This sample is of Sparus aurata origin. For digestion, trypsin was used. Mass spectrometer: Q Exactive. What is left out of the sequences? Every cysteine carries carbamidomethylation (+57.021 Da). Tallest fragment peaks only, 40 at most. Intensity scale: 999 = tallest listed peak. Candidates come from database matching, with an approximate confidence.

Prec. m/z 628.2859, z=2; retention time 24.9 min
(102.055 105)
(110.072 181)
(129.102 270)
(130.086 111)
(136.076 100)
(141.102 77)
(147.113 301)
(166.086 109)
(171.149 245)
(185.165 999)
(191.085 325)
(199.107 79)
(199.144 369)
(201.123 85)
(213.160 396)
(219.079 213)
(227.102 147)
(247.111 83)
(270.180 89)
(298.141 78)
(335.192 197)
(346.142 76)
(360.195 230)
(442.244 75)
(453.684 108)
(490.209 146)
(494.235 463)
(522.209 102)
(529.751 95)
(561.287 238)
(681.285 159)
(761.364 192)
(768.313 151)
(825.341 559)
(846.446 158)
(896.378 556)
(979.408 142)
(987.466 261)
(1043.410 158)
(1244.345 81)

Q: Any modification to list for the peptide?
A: Yes. Modification(s): oxidation on M3.

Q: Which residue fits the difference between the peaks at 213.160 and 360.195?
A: The interval measures 147.035 and matches methionine (M) with oxidation, residue mass 147.035.

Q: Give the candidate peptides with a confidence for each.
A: LVM(+15.99)AGSGCESTK (99%)

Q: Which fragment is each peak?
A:
m/z 102.055: E immonium
m/z 129.102: y_1-H2O
m/z 130.086: y_1-NH3
m/z 147.113: y_1
m/z 185.165: a_2
m/z 191.085: int M(+15.99)A-CO
m/z 213.160: b_2
m/z 219.079: int M(+15.99)A
m/z 247.111: int VM(+15.99)
m/z 335.192: y_3
m/z 360.195: b_3
m/z 490.209: y_10-CH4SO++
m/z 522.209: y_10++
m/z 681.285: y_6
m/z 768.313: y_7
m/z 825.341: y_8
m/z 896.378: y_9
m/z 979.408: y_10-CH4SO
m/z 1043.410: y_10